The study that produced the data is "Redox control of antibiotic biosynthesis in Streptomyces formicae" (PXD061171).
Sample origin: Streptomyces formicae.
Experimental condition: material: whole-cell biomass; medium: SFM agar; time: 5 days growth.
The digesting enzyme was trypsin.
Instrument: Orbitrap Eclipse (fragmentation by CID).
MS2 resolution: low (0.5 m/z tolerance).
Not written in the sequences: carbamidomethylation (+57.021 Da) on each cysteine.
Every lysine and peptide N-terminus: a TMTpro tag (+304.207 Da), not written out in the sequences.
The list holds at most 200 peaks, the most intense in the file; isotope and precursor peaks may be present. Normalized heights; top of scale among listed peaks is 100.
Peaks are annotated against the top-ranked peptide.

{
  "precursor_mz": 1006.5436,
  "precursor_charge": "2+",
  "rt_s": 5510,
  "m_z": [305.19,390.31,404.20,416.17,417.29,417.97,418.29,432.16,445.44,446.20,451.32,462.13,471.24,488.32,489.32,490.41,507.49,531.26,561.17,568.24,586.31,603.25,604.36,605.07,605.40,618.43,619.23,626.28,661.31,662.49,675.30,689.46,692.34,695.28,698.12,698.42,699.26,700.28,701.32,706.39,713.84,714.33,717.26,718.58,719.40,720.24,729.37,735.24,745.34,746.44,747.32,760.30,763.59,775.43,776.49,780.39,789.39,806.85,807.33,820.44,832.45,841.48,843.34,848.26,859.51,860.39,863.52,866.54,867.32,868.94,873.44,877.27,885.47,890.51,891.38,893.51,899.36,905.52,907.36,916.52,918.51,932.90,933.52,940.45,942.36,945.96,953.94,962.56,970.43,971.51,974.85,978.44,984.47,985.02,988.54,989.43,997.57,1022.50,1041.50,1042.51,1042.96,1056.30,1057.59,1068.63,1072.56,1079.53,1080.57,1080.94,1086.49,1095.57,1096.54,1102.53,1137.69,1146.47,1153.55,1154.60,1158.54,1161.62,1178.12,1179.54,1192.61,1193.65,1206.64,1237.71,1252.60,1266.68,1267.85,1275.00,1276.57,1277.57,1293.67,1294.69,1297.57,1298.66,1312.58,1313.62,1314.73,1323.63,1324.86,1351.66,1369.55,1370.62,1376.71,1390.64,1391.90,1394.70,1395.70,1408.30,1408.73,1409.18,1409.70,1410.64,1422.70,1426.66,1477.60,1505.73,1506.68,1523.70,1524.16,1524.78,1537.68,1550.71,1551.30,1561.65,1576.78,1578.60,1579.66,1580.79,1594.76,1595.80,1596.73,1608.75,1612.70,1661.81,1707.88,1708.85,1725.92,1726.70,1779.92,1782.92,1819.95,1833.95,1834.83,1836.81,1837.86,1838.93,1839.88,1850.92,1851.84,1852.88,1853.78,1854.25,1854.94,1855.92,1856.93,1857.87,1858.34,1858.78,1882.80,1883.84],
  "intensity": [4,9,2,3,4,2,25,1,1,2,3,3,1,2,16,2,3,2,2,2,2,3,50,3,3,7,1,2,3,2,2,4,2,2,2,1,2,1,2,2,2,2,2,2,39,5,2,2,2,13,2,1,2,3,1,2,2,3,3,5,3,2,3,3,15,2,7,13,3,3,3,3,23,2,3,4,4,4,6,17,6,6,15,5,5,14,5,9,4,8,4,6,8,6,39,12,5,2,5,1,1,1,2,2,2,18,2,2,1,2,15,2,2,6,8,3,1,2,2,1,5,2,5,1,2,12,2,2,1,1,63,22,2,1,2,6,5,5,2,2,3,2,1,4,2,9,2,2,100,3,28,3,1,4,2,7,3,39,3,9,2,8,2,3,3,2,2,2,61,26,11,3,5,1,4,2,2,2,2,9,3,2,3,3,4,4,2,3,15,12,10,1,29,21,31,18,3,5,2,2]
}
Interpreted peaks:
390.31  a1
418.29  b1
489.32  b2
490.41  b2 M+1
604.36  b3
618.43  y5
689.46  y6
701.32  b4-H2O
719.40  b4
720.24  b4 M+1
729.37  y7-NH3
746.44  y7
747.32  y7 M+1
820.44  b5
841.48  y8-H2O
859.51  y8
860.39  y8 M+1
905.52  a6
916.52  y9 or b6-NH3
933.52  b6
1068.63  a7
1079.53  y10 or b7-NH3
1096.54  b7
1153.55  b8
1154.60  b8 M+1
1192.61  y11
1193.65  y11 M+1
1266.68  b9
1267.85  b9 M+1
1293.67  y12
1294.69  y12 M+1
1323.63  b10
1390.64  y13-H2O
1394.70  b11
1395.70  b11 M+1
1408.73  y13
1505.73  y14-H2O
1523.70  y14
1550.71  b13
1576.78  y15-H2O
1594.76  y15
1595.80  y15 M+1
1819.95  b15-H2O
1837.86  b15
1838.93  b15 M+1
Sequence: IAN[+0.9840]DTLYGLGAGVWTR
Est. probability: 0.99
Monoisotopic mass: 2011.0699 Da
Share of listed intensity explained: 50%
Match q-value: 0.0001
Source protein: Aldehyde dehydrogenase (KY5_0560, A0A291Q245)
Protein positions: 423-438
Protein's organism: Streptomyces formicae
Neutral mass: 2011.073 Da
Residues whose order the peaks leave open: G12-V13, W14-T15